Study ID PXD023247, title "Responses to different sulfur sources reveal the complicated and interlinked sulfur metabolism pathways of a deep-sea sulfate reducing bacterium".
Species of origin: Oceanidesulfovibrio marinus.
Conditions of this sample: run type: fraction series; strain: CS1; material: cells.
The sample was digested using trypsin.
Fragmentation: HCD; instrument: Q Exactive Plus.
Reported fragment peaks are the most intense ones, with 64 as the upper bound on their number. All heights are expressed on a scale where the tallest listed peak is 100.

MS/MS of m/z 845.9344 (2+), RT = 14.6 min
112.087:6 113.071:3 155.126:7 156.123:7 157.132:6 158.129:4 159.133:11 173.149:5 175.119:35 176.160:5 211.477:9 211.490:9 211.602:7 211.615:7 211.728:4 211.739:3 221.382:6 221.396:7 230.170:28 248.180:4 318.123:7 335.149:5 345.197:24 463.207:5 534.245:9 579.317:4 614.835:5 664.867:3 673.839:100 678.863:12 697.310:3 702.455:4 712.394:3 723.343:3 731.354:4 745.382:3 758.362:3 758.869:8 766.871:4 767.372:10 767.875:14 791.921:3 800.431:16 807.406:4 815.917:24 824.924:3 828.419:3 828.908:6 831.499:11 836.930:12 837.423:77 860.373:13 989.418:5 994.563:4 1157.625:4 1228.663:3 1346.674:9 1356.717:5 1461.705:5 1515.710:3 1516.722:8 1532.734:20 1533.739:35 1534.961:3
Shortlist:
#1 [TMT6plex]-DK[TMT6plex]EYYAQC[Carbamidomethyl]R | firm, 99%
Mods: a TMT 6/10/11-plex tag on the N-terminus, a TMT 6/10/11-plex tag on K2 and carbamidomethylation on C8 | Mass error: -0.5 ppm | Intensity explained: 57% | Cleavages seen: 8 of 8 | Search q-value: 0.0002 | Observed mass: 1689.854 Da
Peak assignments: 112.087 [Imm-R-17] | 175.119 [y1] | 230.170 [cleaved tag] | 318.123 [y2-17] | 335.149 [y2] | 345.197 [b1] | 463.207 [y3] | 534.245 [y4] | 579.317 [b5^2] | 614.835 [b6^2] | 673.839 [y8^2] | 678.863 [b7^2] | 697.310 [y5] | 702.455 [b2] | 831.499 [b3] | 836.930 [precursor-18^2] | 837.423 [precursor-17^2] | 860.373 [y6] | 989.418 [y7] | 994.563 [b4] | 1157.625 [b5] | 1228.663 [b6] | 1346.674 [y8] | 1356.717 [b7]